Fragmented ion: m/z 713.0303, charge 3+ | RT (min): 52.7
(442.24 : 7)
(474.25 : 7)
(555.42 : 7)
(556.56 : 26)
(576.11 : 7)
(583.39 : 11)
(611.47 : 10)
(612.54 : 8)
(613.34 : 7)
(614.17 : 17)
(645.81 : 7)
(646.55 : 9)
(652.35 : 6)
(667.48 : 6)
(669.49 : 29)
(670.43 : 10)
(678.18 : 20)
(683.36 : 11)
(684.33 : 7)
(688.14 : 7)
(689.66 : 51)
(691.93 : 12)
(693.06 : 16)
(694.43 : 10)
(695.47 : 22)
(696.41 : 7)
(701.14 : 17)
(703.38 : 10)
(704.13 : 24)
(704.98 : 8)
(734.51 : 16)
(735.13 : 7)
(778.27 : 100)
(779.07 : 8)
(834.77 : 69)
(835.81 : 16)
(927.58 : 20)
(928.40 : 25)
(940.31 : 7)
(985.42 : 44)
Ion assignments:
- 442.24: a4
- 556.56: y9 2+
- 652.35: b6-H2O
- 678.18: y11 2+
- 689.66: y17 3+
- 734.51: y12 2+
- 778.27: y13 2+
- 834.77: y14 2+
- 927.58: y15 2+
- 985.42: y16 2+
Best hit: APDWLSLQDRPPEEQSLR, 0.90
Mods: none
Elemental formula: C93H145N27O31
Monoisotopic mass: 2136.0600 Da
Precursor mass error: +4.2 ppm
Bond coverage: 8 of 17
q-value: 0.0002
Neutral mass: 2136.069 Da

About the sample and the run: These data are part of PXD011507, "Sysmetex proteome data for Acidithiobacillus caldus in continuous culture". Taxon: Acidithiobacillus caldus. Experimental condition: strain: DSM 8584; genome: GCF_000175575.2; setting: axenic continuous culture, 38 °C; medium: Mackintosh basal salt medium with 5 mM potassium tetrathionate, pH 2.0. Cleavage enzyme: trypsin. Recorded with CID fragmentation (instrument: LTQ Orbitrap Elite). MS2 resolution: low (0.5 m/z tolerance).